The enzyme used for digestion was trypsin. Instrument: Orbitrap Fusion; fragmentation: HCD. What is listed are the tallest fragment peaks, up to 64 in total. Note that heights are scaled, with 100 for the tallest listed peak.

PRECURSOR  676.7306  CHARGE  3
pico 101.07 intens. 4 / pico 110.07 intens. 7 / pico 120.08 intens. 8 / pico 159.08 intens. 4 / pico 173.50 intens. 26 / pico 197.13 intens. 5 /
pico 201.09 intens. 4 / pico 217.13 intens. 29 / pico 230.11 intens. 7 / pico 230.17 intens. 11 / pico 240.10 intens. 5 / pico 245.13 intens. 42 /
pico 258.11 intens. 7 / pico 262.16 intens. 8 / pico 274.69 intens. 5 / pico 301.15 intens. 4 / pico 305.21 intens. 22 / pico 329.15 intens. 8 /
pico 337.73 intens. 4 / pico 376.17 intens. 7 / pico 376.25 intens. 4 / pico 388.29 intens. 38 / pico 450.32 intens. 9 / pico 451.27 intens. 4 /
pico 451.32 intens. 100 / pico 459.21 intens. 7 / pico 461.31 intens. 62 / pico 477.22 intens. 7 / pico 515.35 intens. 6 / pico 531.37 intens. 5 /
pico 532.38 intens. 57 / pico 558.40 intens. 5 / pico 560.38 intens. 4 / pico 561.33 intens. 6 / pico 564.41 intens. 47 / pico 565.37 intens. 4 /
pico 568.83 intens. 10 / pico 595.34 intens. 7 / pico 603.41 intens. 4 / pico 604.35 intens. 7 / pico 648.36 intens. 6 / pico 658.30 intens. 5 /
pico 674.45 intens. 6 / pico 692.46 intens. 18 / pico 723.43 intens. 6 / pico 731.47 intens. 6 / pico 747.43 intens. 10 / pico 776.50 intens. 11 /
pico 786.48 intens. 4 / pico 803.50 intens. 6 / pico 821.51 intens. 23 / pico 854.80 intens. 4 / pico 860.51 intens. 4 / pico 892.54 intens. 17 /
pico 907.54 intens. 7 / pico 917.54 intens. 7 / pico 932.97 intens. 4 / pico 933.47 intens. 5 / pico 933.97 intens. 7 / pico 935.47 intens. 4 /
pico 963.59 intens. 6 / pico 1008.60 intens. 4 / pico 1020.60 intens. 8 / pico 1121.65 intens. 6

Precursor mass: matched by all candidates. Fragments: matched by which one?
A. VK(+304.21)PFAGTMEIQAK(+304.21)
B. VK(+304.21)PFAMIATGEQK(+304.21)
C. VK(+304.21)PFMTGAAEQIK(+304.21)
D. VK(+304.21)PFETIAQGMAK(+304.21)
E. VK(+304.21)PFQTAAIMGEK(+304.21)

Choice C, VK(+304.21)PFMTGAAEQIK(+304.21).

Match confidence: 0.99
Ion assignments:
451.32 → y1
564.41 → y2
692.46 → y3
821.51 → y4
892.54 → y5
963.59 → y6
1020.60 → y7
1121.65 → y8
561.33 → y8 2+
532.38 → b2
776.50 → b4
907.54 → b5
1008.60 → b6
568.83 → b8 2+
604.35 → b9 2+
803.50 → y4-H2O
515.35 → b2-NH3
595.34 → b9-H2O 2+
159.08 → internal-TG
201.09 → internal-AE
217.13 → internal-PF-CO
230.11 → internal-TGA
240.10 → internal-EQ-H2O
245.13 → internal-PF
258.11 → internal-EQ
301.15 → internal-TGAA
329.15 → internal-AEQ
376.17 → internal-PFM
477.22 → internal-PFMT
101.07 → immonium Q
120.08 → immonium F
305.21 → whole tag